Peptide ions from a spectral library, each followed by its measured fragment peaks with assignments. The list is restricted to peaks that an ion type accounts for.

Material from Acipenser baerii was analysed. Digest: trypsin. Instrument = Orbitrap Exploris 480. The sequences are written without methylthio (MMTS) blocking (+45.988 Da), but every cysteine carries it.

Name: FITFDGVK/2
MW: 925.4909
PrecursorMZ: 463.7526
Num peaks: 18
120.080 100 imm(F)
130.086 4 y1-NH3
147.113 11 y1
215.140 1 IT internal
221.128 8 TF-CO internal
233.165 58 a2
246.182 3 y2
249.123 5 TF internal
261.160 6 b2
303.203 21 y3
320.125 4 FDG internal
364.150 3 TFD internal
421.172 12 TFDG internal
565.298 10 y5
648.335 4 y6-H2O
666.346 70 y6
761.420 3 y7-H2O
779.429 11 y7
Assignment confidence: 99%

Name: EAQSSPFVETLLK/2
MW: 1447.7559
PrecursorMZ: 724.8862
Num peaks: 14
101.071 49 imm(Q)
260.197 9 y2
311.135 38 b3-H2O
329.145 9 b3
344.197 6 PFV internal
687.373 12 PFVETL internal
702.435 18 y6
846.397 18 b8
849.513 12 y7
946.561 100 y8
1033.591 30 y9
1120.625 49 y10
1230.676 13 y11-H2O
1231.661 6 y11-NH3
Assignment confidence: 99%

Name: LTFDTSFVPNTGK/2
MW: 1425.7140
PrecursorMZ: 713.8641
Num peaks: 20
120.081 34 imm(F)
129.101 23 y1-H2O
147.113 12 y1
187.144 18 a2
197.127 8 b2-H2O
204.134 3 y2
215.139 19 b2
305.183 5 y3
313.152 4 PNT internal
344.196 5 b3-H2O
346.138 4 TFD-H2O internal
364.152 10 TFD internal
516.278 100 y5
598.284 18 y11-NH3++
615.346 15 y6
762.417 14 y7
849.454 16 y8
950.495 16 y9
1065.530 17 y10
1212.597 12 y11
Assignment confidence: 99%